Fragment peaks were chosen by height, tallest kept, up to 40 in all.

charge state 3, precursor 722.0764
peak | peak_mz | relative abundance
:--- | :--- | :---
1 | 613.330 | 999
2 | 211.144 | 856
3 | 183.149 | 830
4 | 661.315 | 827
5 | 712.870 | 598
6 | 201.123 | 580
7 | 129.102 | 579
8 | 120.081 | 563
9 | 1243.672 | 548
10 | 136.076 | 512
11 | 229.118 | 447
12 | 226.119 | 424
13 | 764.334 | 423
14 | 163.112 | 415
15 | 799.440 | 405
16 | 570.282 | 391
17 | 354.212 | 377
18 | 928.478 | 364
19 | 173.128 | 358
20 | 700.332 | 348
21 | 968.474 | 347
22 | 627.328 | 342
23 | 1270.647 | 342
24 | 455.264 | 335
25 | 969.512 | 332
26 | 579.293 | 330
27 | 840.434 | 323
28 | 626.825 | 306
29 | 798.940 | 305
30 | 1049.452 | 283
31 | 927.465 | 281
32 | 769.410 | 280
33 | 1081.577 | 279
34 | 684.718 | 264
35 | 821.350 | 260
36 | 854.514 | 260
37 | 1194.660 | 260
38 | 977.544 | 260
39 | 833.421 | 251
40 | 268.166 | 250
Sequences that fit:
- IPPLFPQKPLSLFQTSHTL	low
Interpreted peaks:
mz,ion
120.081,immonium F
183.149,a(2)
211.144,b(2)
354.212,internal-PQK
455.264,internal-PPLF
613.330,y(11)-H2O++
798.940,y(14)++
799.440,y(14)++ M+1
833.421,y(7)
928.478,y(8)-H2O
977.544,y(17)++
1243.672,y(11)

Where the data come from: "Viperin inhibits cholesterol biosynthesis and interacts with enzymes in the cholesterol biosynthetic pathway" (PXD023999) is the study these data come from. Material from Homo sapiens was analysed. Protein cleavage by trypsin. The measurements used Orbitrap Fusion as the mass spectrometer and HCD for fragmentation.